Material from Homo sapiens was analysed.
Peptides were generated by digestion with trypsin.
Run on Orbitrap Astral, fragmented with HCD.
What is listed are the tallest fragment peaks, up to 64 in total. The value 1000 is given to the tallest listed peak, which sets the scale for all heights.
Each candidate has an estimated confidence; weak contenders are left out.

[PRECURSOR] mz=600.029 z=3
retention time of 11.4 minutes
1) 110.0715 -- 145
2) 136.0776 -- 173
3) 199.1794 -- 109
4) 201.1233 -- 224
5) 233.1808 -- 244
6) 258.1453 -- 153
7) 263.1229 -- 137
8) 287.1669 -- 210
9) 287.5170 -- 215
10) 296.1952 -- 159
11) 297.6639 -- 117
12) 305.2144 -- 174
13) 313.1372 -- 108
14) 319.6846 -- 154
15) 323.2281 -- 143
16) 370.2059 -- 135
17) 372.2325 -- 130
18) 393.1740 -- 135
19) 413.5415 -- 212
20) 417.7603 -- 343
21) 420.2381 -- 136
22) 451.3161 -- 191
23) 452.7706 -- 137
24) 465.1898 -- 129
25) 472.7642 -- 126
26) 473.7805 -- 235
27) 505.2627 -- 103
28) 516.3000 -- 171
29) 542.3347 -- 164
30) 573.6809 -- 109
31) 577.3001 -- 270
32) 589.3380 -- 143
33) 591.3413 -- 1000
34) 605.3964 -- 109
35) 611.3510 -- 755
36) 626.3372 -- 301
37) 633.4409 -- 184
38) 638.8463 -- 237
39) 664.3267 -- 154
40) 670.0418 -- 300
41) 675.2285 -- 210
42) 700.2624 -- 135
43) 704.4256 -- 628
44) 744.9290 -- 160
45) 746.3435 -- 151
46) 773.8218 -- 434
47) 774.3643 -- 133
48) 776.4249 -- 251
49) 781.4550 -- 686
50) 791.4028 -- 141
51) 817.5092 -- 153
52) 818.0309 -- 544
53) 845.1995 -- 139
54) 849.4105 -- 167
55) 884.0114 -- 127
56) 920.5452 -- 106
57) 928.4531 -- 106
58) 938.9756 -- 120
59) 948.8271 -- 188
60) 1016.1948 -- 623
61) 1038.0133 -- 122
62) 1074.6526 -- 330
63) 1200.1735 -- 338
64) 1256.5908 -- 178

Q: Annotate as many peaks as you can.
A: {"y1 +K[TMTpro]": 451.3161, "y2 +C[Carbamidomethyl]": 611.3510, "y4 +GL": 781.4550, "b4": 591.3413, "b5 +L": 704.4256, "b6 +L": 817.5092, "b9 +SIG": 1074.6526, "y2-NH3++": 297.6639, "SGL internal": 258.1453, "cleaved tag": 305.2144}

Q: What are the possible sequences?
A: [TMTpro]-AASGLLSIGLC[Carbamidomethyl]K[TMTpro]
Probability: 99%

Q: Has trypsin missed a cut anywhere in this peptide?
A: Missed sites: 0.

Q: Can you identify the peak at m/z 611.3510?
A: What appears at m/z 611.3510 is y2, namely the last 2 residues (CK), charge 1+.